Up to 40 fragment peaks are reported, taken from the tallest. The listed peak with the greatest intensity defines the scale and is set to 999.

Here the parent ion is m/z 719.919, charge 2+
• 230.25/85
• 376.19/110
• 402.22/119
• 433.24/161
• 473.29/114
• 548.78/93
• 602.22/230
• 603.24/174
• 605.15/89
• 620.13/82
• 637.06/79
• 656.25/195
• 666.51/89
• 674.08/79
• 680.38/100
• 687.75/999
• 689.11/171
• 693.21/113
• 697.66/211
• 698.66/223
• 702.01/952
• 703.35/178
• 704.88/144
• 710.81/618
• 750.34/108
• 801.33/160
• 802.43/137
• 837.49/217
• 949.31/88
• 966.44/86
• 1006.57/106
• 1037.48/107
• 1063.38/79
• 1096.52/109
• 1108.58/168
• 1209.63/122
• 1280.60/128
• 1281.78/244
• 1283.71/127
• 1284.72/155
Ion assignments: 376.19 -> y1 +K(+229.16), 433.24 -> y2 +G, 750.34 -> y4 +FK(+42.01), 837.49 -> y5 +S, 966.44 -> y6 +E, 1037.48 -> y7 +A, 1108.58 -> y8 +A, 402.22 -> b2 +(+229.16)-TA, 473.29 -> b3 +A, 602.22 -> b4 +E, 1006.57 -> b7 +SFK(+42.01), 1063.38 -> b8 +G, 710.81 -> precursor-H2O++
Sequences that fit:
1) (+229.16)-TAAESFK(+42.01)GK(+229.16) (prob. 0.99)
PTMs: a TMT 6/10/11-plex tag on the N-terminus, acetylation on K7 and a TMT 6/10/11-plex tag on K9
Molecular formula: C59[13C]8H109N13[15N]2O19
Share of listed intensity explained: 29%
Bonds covered: 7 of 8
Stretches of unproven order: F6-K7

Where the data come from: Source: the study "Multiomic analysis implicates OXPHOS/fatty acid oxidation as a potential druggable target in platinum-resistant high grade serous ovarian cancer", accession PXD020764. The sample under study is from Homo sapiens. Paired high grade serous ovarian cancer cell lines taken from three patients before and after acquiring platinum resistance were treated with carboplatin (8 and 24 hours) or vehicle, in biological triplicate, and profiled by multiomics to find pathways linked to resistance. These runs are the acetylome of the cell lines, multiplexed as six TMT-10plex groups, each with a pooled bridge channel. Sample conditions: material: cells; health: high grade serous ovarian cancer; extract: acetyl-lysine peptide enrichment (acetylome); multiplexed conditions: cell line pairs (platinum-sensitive and resistant), carboplatin 8 h, 24 h or vehicle, plus bridge channel. Enzyme: trypsin. Which instrument and fragmentation? Orbitrap Fusion and CID. Fragment masses are of low resolution, good to about 0.5 m/z.